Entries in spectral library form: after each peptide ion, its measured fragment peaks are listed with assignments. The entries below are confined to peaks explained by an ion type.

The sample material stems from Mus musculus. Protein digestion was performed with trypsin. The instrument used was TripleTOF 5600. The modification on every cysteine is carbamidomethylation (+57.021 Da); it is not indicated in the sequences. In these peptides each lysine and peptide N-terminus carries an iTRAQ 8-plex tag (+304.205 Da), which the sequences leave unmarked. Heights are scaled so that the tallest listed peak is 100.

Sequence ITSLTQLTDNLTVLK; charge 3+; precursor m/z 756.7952
230.115=17% int(TQ) | 305.211=24% whole tag | 418.290=51% b1+ | 451.314=100% y1+
501.334=24% b2-H2O+ | 564.403=73% y2+ | 588.363=27% b3-H2O+ | 606.373=32% b3+
663.473=42% y3+ | 701.450=28% b4-H2O+ | 719.470=21% b4+ | 764.503=39% y4+
802.494=17% b5-H2O+ | 820.513=16% b5+ | 930.554=21% b6-H2O+ | 948.562=58% b6+
1061.645=38% b7+ | 1189.693=21% y8-H2O+ | 1391.787=21% b10+
Conf.: secure

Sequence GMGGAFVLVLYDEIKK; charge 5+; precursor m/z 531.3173
136.073=53% imm(Y) | 305.211=28% whole tag | 362.228=96% b1+ | 442.309=22% y2++
451.319=53% y1+ | 493.279=22% b2+ | 607.322=57% b4+ | 650.364=25% a5+
678.360=100% b5+ | 702.411=21% y6++ | 825.421=78% b6+ | 924.506=58% b7+
Conf.: secure

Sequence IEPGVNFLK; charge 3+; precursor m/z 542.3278
305.207=25% whole tag | 390.299=14% a1+ | 418.293=100% b1+ | 451.314=72% y1+
547.333=37% b2+ | 564.397=16% y2+ | 701.408=26% b4+ | 914.522=13% b6+
Conf.: secure